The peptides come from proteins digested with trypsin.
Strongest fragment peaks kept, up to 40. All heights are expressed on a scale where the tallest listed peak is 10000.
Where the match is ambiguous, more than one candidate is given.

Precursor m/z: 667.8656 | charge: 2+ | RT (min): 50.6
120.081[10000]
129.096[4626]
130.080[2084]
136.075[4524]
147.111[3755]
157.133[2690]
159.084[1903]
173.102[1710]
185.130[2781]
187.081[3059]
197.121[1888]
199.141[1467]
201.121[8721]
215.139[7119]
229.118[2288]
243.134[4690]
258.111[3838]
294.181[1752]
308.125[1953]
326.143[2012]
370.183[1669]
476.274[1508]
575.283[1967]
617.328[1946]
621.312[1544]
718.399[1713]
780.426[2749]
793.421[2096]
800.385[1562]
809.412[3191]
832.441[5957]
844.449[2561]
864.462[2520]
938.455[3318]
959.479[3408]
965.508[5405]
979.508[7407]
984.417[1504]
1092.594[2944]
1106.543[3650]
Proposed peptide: ELLFNEIETVK [99%]
Modifications: none | Chemical formula: C61H99N13O20 | Calculated monoisotopic mass: 1333.7129 Da | Mass error: +2.8 ppm | Matched intensity: 36% | Bonds covered: 6 of 10 | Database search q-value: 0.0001 | Measured neutral mass: 1333.717 Da | Stretches of unproven order: E1-L2, E6-I7, E8-V10
Explained peaks: y(1) = 147.111; y(4) = 476.274; y(6) = 718.399; y(7) = 832.441; y(8) = 979.508; y(9) = 1092.594; b(2) = 243.134; b(5) = 617.328; a(2) = 215.139; F immonium = 120.081